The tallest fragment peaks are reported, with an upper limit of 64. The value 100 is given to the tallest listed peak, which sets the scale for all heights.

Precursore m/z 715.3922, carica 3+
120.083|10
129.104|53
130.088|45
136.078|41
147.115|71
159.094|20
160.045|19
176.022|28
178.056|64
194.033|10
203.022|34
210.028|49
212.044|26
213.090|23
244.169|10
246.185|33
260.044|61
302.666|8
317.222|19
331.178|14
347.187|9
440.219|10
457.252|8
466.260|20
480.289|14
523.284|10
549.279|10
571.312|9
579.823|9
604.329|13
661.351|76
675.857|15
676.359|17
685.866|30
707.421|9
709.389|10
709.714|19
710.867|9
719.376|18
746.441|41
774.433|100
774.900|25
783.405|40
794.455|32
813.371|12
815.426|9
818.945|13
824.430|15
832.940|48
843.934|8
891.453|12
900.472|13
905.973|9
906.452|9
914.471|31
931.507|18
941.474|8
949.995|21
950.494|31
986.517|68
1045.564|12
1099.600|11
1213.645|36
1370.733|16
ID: RFTAQGLPDLNHSQVYAVK
Reliability: 90%
Next best: none
Modified residues: none
Molecular formula: C96H150N28O28
Monoisotopic mass: 2143.1174 Da
Precursor error: +17.4 ppm
Intensity explained: 73%
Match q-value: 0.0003
Protein: Regulator of nonsense transcripts 1 (Upf1, Q9EPU0)
Precursor neutral mass: 2143.155 Da
Order not fixed by the main ion series: R1-Q5, P8-D9
Fragment annotation: 774.43 -> b7, 661.35 -> b6, 147.12 -> y1, 986.52 -> b9, 129.10 -> y1-H2O, 832.94 -> b15++, 130.09 -> y1-NH3, 136.08 -> imm. Y, 746.44 -> a7, 783.41 -> b14++, 1213.65 -> b11, 246.19 -> y2, 794.46 -> y7, 950.49 -> b17++ iso1, 914.47 -> b16++, 685.87 -> y12++, 774.90 -> b14-NH3++, 213.09 -> int(PD), 950.00 -> b17++, 466.26 -> y8++, 317.22 -> y3, 709.71 -> prec-NH3+++, 719.38 -> b13++, 931.51 -> y8, 676.36 -> b12++ iso1, 1370.73 -> y12, 675.86 -> b12++, 824.43 -> b15-NH3++, 480.29 -> y4, 331.18 -> b6++, 604.33 -> b5, 1045.56 -> y9, 1099.60 -> b10, 709.39 -> prec-H2O+++, 440.22 -> int(PDLN), 120.08 -> imm. F, 523.28 -> y9++, 571.31 -> y10-NH3++, 710.87 -> b13-NH3++, 579.82 -> y10++, 707.42 -> y6, 302.67 -> b5++, 457.25 -> y8-H2O++, 941.47 -> b17-NH3++

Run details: The sample originates from Mus musculus. The sample: material: testis lysate; treatment: immunoprecipitation with anti-SMG7. Protease for the digest: trypsin. Setup: LTQ Orbitrap Elite, HCD.